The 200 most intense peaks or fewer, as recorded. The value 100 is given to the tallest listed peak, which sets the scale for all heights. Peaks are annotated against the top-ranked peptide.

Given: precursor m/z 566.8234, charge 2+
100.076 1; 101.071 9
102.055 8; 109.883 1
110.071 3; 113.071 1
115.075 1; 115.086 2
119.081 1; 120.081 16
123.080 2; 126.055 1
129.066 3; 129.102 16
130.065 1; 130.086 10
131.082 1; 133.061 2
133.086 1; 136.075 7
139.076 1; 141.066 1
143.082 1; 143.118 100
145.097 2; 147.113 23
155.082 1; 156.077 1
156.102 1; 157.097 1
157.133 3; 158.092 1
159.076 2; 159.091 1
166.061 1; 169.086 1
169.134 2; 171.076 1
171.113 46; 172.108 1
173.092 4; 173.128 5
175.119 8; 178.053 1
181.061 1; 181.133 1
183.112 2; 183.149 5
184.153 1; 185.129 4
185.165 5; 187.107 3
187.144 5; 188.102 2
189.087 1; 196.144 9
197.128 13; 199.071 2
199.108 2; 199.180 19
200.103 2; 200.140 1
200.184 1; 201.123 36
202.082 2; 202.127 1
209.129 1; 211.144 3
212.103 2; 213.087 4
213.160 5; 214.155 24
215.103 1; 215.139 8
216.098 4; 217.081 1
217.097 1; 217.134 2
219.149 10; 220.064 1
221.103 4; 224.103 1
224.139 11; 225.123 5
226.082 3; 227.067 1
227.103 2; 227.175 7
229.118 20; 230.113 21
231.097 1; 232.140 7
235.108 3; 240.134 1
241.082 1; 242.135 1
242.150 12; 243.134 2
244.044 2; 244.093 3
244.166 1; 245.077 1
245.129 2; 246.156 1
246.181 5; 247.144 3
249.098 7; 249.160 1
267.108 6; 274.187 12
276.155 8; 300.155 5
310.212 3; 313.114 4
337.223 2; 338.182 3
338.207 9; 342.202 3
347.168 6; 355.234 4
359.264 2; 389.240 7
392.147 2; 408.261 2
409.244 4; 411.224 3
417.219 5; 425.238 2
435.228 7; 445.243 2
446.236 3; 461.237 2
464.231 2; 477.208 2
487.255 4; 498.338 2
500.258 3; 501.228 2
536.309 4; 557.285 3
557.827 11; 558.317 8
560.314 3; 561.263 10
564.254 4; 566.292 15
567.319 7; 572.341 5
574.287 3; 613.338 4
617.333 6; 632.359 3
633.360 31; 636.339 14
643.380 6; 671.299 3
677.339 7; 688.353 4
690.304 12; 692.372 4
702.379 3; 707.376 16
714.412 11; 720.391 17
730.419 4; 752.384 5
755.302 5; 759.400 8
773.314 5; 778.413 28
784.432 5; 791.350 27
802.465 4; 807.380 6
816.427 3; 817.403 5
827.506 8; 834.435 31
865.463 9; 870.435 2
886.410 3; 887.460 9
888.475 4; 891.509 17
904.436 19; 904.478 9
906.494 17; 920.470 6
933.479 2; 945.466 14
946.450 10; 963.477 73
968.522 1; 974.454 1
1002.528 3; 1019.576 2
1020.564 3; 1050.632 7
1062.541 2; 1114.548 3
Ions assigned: 147.11 y(1) +K, 246.18 y(2) +V, 636.34 y(6), 707.38 y(7) +A, 778.41 y(8) +A, 242.15 b(2) +QL, 355.23 b(3) +I, 887.46 b(9), 129.10 y(1)-H2O, 130.09 y(1)-NH3, 572.34 y(6)-CH4SO, 643.38 y(7)-CH4SO, 714.41 y(8)-CH4SO, 224.14 b(2)-H2O, 225.12 b(2)-NH3, 337.22 b(3)-H2O, 338.21 b(3)-NH3, 408.26 b(4)-H2O, 409.24 b(4)-NH3, 870.44 b(9)-NH3, 968.52 b(10)-H2O, 101.07 a(1), 214.16 a(2), 200.10 int AAG
Rank 1: QLIAAGVM[Oxidation]SVK
Confidence: 0.99
Modifications: oxidation on M8
Calculated monoisotopic mass: 1131.6322 Da
Backbone bonds with an ion: 6 of 10
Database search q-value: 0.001
Observed mass: 1131.632 Da
Stretches of unproven order: Q1-L2, G6-S9

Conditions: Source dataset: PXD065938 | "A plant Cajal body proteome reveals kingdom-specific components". Sample source (organism): Nicotiana benthamiana. Recorded for this sample: material: leaf nuclear fractions and isolated Cajal bodies; extract: fluorescence-activated sorted nuclei and particles, crosslink reversed; method: label-free, Orbitrap Exploris 480, top20 HCD; pooled peak list. Protease: trypsin. Processing: isotope clusters collapsed and converted to charge 1; other peaks left as measured.